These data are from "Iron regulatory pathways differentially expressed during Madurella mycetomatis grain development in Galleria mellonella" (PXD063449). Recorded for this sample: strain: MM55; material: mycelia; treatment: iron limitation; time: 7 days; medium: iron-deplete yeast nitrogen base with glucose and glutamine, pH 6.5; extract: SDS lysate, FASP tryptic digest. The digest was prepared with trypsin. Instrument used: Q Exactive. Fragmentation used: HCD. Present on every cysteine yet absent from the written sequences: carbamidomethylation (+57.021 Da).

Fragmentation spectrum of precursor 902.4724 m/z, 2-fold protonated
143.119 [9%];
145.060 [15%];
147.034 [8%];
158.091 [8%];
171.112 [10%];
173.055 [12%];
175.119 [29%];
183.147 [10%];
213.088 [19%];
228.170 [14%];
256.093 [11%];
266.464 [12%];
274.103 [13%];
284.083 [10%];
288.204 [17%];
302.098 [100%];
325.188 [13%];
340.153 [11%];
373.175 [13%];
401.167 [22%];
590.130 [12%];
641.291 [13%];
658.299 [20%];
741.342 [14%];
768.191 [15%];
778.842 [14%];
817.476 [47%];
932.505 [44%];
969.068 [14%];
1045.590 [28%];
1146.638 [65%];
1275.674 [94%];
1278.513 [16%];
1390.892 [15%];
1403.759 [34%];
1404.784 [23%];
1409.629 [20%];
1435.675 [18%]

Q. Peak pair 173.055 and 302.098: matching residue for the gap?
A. Taking the difference yields 129.043, in agreement with glutamate (E), residue mass 129.043.

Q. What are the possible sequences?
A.
- N[Deamidated]GEVKETIDSTLEVLR: good, 95%

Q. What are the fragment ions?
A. a2 at 145.060, y1-NH3 at 158.091, b2 at 173.055, y1 at 175.119, internal-VK at 228.170, a3 at 274.103, y2 at 288.204, b3 at 302.098, b4 at 401.167, b6 at 658.299, b7-H2O at 741.342, y7 at 817.476, y8 at 932.505, y9 at 1045.590, y10 at 1146.638, y11 at 1275.674, y12 at 1403.759

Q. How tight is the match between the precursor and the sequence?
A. The theoretical m/z is 902.4704, which gives an error of +2.3 ppm.

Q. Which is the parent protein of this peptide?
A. MMS19 nucleotide excision repair protein (MMYC01_209383, A0A175VRK3), residues 356 to 371.

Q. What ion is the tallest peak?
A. Ion: b3. m/z: 302.098. Corresponds to the first 3 residues (NGE), charge 1+.

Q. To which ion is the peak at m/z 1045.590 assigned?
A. The peak at m/z 1045.590 belongs to y9, i.e. the last 9 residues (IDSTLEVLR), charge 1+.